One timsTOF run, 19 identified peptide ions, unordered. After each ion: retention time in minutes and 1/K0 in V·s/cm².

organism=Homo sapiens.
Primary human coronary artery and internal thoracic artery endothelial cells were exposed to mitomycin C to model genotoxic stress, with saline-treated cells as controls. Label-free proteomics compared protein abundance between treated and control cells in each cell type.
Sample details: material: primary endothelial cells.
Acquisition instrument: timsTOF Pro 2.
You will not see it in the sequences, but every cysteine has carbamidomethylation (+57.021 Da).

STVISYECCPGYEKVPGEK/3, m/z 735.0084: 23.9 min, 1/K0 0.943
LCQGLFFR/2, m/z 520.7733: 36.9 min, 1/K0 0.835
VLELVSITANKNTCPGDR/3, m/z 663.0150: 32.9 min, 1/K0 0.896
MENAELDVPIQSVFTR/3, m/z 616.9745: 52.5 min, 1/K0 0.829
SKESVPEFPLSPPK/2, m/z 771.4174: 33.2 min, 1/K0 1.013
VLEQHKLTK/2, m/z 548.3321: 6.9 min, 1/K0 0.892
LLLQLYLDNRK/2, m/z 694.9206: 43.4 min, 1/K0 1.007
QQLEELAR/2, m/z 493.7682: 15.2 min, 1/K0 0.857
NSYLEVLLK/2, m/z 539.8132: 47.1 min, 1/K0 0.853
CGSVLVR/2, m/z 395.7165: 11.6 min, 1/K0 0.730
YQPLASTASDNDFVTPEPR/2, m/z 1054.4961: 33.1 min, 1/K0 1.159
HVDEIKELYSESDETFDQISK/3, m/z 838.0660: 40.8 min, 1/K0 0.973
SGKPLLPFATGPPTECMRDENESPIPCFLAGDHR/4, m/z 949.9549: 52.5 min, 1/K0 1.110
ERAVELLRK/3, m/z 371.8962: 11.7 min, 1/K0 0.697
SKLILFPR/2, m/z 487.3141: 30.5 min, 1/K0 0.857
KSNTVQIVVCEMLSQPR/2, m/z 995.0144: 49.1 min, 1/K0 1.139
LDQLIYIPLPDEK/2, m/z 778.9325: 55.2 min, 1/K0 1.011
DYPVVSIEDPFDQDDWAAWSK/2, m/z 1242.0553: 60.4 min, 1/K0 1.254
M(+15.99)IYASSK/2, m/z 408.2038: 6.8 min, 1/K0 0.770